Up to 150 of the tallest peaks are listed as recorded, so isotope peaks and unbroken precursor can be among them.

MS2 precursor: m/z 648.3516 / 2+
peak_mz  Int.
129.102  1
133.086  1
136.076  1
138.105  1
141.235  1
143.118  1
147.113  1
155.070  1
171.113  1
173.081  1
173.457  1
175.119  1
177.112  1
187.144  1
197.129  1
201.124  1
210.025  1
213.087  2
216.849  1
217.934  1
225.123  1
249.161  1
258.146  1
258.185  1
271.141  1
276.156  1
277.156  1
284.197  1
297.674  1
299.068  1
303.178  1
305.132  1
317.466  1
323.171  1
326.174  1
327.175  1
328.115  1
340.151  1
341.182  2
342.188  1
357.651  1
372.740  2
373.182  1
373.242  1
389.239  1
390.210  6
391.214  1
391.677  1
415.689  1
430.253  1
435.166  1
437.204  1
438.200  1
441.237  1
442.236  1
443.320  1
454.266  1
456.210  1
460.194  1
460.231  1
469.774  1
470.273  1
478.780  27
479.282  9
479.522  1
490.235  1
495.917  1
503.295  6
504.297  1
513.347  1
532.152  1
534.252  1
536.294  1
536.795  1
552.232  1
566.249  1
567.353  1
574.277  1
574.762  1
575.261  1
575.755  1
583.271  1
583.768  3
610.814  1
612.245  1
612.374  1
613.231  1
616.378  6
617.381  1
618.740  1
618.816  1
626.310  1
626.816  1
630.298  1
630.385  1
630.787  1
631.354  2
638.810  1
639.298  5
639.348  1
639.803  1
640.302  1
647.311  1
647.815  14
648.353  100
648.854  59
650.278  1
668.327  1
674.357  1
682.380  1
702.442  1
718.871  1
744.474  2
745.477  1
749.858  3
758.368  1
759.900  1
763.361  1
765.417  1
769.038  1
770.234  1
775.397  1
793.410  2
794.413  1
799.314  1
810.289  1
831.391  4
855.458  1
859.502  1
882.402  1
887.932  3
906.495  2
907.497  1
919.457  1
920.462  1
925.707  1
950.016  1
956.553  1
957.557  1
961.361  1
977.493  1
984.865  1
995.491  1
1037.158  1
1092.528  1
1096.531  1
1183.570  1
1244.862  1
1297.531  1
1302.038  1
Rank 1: [Gln->pyro-Glu]-QIDPDKLISQR
Confidence: 99%
Molecular formula: C56H94N16O19; Calculated monoisotopic mass: 1294.6881 Da; Mass error: +0.4 ppm; Intensity explained: 74%; Bond coverage: 9 of 10; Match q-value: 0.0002; Measured neutral mass: 1294.689 Da; Residues the ladder does not order: Q1-I2
Ions assigned: 175.119: y_1 | 303.178: y_2 | 390.210: y_3 | 503.295: y_4 | 616.378: y_5 | 744.474: y_6 | 372.740: y_6++ | 859.502: y_7 | 430.253: y_7++ | 956.553: y_8 | 478.780: y_8++ | 536.294: y_9++ | 225.123: b_2 | 340.151: b_3 | 437.204: b_4 | 552.232: b_5 | 793.410: b_7 | 906.495: b_8 | 373.182: y_3-NH3 | 469.774: y_8-H2O++ | 775.397: b_7-H2O | 197.129: a_2 | 765.417: a_7 | 639.348: precursor-H2O++ | 648.353: precursor++ | 201.124: int(IS) | 213.087: int(DP) | 326.174: int(IDP) | 328.115: int(DPD) | 341.182: int(PDK) | 454.266: int(PDKL) | 456.210: int(DPDK) | 567.353: int(PDKLI) | 342.188: int(PDK) M+1 | 373.242: y_6++ M+1 | 391.214: y_3 M+1 | 470.273: y_8-H2O++ M+1 | 479.282: y_8++ M+1 | 504.297: y_4 M+1 | 536.795: y_9++ M+1 | 617.381: y_5 M+1 | 648.854: precursor++ M+1 | 745.477: y_6 M+1 | 794.413: b_7 M+1 | 907.497: b_8 M+1 | 957.557: y_8 M+1

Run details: The sample under study is from Dehalococcoides mccartyi CBDB1. Recorded for this sample: strain: CBDB1; material: cells; medium: carbonate-buffered synthetic medium with acetate, hydrogen and 1,2,3-trichlorobenzene. Protein cleavage by trypsin.